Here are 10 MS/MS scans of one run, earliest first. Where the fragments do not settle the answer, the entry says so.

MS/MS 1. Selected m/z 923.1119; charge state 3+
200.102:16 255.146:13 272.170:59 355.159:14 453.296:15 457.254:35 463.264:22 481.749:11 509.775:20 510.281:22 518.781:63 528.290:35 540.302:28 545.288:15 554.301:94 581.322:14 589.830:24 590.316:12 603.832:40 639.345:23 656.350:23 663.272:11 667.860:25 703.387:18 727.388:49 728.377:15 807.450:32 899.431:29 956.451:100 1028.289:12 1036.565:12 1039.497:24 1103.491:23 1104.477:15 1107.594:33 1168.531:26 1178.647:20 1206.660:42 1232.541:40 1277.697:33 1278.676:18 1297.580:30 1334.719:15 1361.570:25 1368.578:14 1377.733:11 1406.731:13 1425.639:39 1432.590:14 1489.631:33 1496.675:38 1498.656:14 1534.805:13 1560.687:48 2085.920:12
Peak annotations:
200.102  int QA
255.146  y2-NH3
272.170  y2
355.159  int PAAD
453.296  b4
457.254  y4
509.775  b10-H2O^2
510.281  b10-H2O^2 M+1
518.781  b10^2
528.290  y5
545.288  b11-H2O^2
554.301  b11^2
603.832  b12^2
639.345  b13^2
656.350  y6
667.860  b14^2
703.387  b15^2
727.388  y7
807.450  b8
899.431  y9
956.451  y10
1036.565  b10
1039.497  y11-CH4SO
1103.491  y11
1107.594  b11
1168.531  y12-CH4SO
1206.660  b12
1232.541  y12
1277.697  b13
1297.580  y13-CH4SO
1334.719  b14
1361.570  y13
1425.639  y15-CH4SO
1432.590  y14
1489.631  y15
1496.675  y16-CH4SO
1534.805  b16
1560.687  y16
Possible peptides:
* RKPAPAADTQAVAGAEEM[Oxidation]GGDAQAGQPR at M+1	very high
Elemental formula: C112H184N38O42S; Bond coverage: 17 of 27; Protein's organism: Cupriavidus metallidurans; Order taken from the database: R1-A4, P5-D8, T9-Q10, G20-D21, G25-Q26, P27-R28

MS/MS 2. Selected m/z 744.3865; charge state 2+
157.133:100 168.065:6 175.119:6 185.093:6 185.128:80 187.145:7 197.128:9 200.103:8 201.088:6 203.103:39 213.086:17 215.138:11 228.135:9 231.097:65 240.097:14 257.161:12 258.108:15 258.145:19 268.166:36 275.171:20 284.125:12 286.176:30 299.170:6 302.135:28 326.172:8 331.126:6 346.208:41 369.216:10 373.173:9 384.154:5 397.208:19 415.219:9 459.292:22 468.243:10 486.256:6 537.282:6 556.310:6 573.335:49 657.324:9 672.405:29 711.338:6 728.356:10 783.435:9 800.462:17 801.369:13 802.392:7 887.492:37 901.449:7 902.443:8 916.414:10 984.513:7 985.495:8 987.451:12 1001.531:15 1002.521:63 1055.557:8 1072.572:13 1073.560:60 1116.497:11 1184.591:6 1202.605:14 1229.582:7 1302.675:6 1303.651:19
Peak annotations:
157.133  a2
185.128  b2
187.145  int LT-CO
197.128  int LT-H2O
200.103  int AQ
201.088  int EA
203.103  int TE-CO
213.086  int TE-H2O
215.138  int LT
228.135  int QV
231.097  int TE
257.161  y2-H2O
258.145  y2-NH3
268.166  b3-H2O
275.171  y2
284.125  int TEA-H2O
286.176  b3
299.170  int NLA
302.135  int TEA
331.126  int N[Deamidated]SQ
346.208  y3
397.208  b4-H2O
415.219  b4
459.292  y4
468.243  b5-H2O
486.256  b5
537.282  y10^2
556.310  y5-NH3
573.335  y5
672.405  y6
783.435  y7-NH3
800.462  y7
887.492  y8
984.513  y9-H2O
985.495  y9-NH3
1002.521  y9
1055.557  y10-H2O
1073.560  y10
1184.591  y11-H2O
1202.605  y11
1303.651  y12
Possible peptides:
* ALTEAN[Deamidated]SQVNLAQK	very high
Elemental formula: C62H106N18O24; Bond coverage: 11 of 13; Protein's organism: Cupriavidus metallidurans; Order taken from the database: A1-L2, Q13-K14

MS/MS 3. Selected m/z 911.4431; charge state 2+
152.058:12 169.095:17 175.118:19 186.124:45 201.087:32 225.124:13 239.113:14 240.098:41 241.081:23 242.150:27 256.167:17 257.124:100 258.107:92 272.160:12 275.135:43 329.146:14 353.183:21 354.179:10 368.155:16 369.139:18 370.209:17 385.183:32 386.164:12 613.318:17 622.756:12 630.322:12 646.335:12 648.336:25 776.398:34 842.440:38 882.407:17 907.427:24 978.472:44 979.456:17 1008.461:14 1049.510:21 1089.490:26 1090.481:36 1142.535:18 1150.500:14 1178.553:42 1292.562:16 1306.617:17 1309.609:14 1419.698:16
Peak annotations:
201.087  b2
257.124  y2-H2O
258.107  y2-NH3
272.160  a3
275.135  y2
329.146  int AEQ
370.209  int QLQ
385.183  y3-H2O
386.164  y3-NH3
630.322  b5-H2O
648.336  b5
776.398  b6
907.427  b7
978.472  b8
1049.510  b9
1178.553  b10
1306.617  b11
1419.698  b12
Possible peptides:
* EAVK[Carbamidomethyl]YQMAAEQLQQQ	moderate

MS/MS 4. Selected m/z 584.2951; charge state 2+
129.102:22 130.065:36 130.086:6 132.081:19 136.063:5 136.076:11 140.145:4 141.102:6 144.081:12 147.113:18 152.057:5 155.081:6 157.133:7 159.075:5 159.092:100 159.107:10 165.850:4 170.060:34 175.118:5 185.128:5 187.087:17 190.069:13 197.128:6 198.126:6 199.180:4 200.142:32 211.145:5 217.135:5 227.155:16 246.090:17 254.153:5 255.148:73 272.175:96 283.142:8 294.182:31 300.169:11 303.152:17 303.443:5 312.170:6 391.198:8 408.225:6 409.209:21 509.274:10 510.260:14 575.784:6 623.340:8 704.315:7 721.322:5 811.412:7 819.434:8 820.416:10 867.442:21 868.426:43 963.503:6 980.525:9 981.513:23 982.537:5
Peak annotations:
129.102  y1-H2O
130.086  y1-NH3
147.113  y1
159.092  Imm-W
246.090  int GGM
272.175  a2
294.182  y2
300.169  b2
312.170  y5^2
391.198  y3-H2O
409.209  y3
510.260  y4
575.784  precursor-NH3^2
623.340  y5
811.412  y7
868.426  y8
963.503  y9-H2O
981.513  y9
Possible peptides:
* WLGGMLTN[Deamidated]FK	high
Elemental formula: C55H82N12O14S; Bond coverage: 8 of 9; Protein's organism: Cupriavidus metallidurans; Order taken from the database: G4-M5

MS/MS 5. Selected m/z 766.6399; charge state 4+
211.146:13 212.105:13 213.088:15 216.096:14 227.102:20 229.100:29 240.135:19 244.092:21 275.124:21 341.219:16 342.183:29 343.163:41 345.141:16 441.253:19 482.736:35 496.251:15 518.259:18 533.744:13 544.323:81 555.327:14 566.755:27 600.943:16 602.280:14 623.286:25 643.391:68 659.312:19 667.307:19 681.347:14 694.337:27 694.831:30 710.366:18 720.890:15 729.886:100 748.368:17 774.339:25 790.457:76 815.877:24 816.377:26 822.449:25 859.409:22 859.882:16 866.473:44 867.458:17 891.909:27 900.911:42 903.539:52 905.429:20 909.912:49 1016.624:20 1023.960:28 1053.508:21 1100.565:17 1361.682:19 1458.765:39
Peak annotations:
212.105  b3
342.183  int PMI
544.323  y5
566.755  b12^2
623.286  b13^2
643.391  y6
694.337  b15^2
790.457  y7
815.877  b17^2
816.377  b17^2 M+1
859.409  b26^3
900.911  b19-H2O^2
903.539  y8
909.912  b19^2
1016.624  y9
1023.960  b21^2
Possible peptides:
* GPGATHASC[Carbamidomethyl]GVHIAAQDSTPMILFVGQIAR at M+1	high
Elemental formula: C132H212N40O40S2; Bond coverage: 12 of 29; Protein's organism: Cupriavidus metallidurans; Order taken from the database: G1-G3, A4-H12, Q16-D17, S18-T19, P20-M21, Q27-R30

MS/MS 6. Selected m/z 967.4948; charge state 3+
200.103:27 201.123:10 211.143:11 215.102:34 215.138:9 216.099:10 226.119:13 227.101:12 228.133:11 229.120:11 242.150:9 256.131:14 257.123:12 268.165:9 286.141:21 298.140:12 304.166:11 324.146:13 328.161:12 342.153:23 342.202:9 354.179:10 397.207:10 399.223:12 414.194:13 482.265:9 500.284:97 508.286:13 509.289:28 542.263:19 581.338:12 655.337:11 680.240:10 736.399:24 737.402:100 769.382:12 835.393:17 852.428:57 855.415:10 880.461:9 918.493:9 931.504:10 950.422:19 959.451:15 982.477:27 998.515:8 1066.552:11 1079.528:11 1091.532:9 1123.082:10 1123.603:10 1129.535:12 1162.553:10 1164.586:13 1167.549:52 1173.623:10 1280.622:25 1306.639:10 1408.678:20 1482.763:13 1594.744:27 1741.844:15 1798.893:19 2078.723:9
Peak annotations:
215.102  b2
286.141  b3
414.194  b4
500.284  y5
542.263  b5
655.337  b6
1123.082  y22^2
Possible peptides:
* DVAQQISGGSQSIFGLM[Oxidation]VESHLVPGAQK at M+1	low

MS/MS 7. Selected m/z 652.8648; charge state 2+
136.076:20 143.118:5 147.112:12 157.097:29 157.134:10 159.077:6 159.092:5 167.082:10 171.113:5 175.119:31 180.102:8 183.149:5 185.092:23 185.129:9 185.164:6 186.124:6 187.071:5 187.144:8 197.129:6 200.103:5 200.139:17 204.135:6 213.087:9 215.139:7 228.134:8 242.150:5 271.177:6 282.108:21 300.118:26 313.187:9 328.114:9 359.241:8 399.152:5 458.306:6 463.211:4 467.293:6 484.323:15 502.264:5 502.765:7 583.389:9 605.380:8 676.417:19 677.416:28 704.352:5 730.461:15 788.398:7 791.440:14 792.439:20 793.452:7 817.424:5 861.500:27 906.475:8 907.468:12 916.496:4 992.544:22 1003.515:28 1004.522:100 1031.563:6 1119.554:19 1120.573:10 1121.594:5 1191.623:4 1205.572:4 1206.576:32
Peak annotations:
157.134  a2
175.119  y1
185.129  b2
271.177  y2-NH3
313.187  b3
467.293  y4-NH3
484.323  y4
583.389  y5
730.461  y6
861.500  y7
992.544  y8
1191.623  y10
Possible peptides:
* IAQMMFVPVLR	very high
Elemental formula: C60H101N15O13S2; Bond coverage: 8 of 10; Protein's organism: Cupriavidus metallidurans; Order taken from the database: P8-L10

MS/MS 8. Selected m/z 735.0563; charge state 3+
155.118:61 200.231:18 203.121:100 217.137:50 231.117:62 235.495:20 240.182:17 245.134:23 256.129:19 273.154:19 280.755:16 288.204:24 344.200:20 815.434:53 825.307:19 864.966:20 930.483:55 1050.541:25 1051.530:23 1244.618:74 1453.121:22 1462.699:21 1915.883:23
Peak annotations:
203.121  a2
217.137  int MI-CO
231.117  b2
245.134  int MI
273.154  int SK[Carbamidomethyl]
344.200  b3
815.434  y13^2
864.966  y14^2
930.483  y15^2
1050.541  y8
1244.618  y10
Possible peptides:
* VMIMVSK[Carbamidomethyl]IGHC[Carbamidomethyl]LNDLLFR	very low

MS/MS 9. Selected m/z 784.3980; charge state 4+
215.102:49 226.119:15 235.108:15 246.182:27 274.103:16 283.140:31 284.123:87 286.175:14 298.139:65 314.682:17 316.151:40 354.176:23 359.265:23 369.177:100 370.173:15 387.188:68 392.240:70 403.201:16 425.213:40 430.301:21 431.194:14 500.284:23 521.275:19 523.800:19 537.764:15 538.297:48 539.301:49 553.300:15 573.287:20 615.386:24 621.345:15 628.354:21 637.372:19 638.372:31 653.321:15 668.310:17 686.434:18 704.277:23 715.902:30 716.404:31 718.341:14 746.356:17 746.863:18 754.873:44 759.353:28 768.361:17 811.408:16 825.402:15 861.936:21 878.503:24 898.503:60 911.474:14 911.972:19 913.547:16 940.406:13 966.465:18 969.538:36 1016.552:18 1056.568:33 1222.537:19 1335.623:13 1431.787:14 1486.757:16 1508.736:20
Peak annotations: none
Possible peptides: no peptide assigned

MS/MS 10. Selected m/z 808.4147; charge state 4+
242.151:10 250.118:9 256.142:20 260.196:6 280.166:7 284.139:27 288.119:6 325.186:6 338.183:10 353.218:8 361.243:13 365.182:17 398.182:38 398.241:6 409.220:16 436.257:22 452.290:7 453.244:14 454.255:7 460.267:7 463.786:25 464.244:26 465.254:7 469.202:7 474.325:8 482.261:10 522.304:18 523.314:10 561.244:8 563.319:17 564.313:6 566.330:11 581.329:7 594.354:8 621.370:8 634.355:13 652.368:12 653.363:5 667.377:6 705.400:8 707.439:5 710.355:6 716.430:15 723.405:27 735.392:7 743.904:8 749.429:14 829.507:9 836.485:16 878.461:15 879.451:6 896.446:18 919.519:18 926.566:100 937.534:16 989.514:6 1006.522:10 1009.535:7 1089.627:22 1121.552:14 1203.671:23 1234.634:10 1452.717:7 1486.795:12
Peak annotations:
338.183  y2
409.220  y3
522.304  y4
564.313  b5-H2O
621.370  y5
653.363  b6
749.429  y6
878.461  y7
896.446  b9
989.514  y8-NH3
1006.522  y8
1009.535  b10
1121.552  y9
1234.634  y10
1452.717  y12
Possible peptides:
* [Carbamidomethyl]-ELKPGAGGEIQLTDAIQSMLDQEQVLAYR	very low
* ELK[Carbamidomethyl]PGAGGEIQLTDAIQSMLDQEQVLAYR	very low
The site of the modification is ambiguous.

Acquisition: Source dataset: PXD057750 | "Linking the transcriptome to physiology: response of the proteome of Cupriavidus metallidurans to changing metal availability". This sample is of Cupriavidus metallidurans CH34 origin. Recorded for this sample: medium: Tris-buffered mineral salt medium with sodium gluconate. Digested with trypsin. Instrument used: Orbitrap Exploris 480. Fragmentation used: HCD.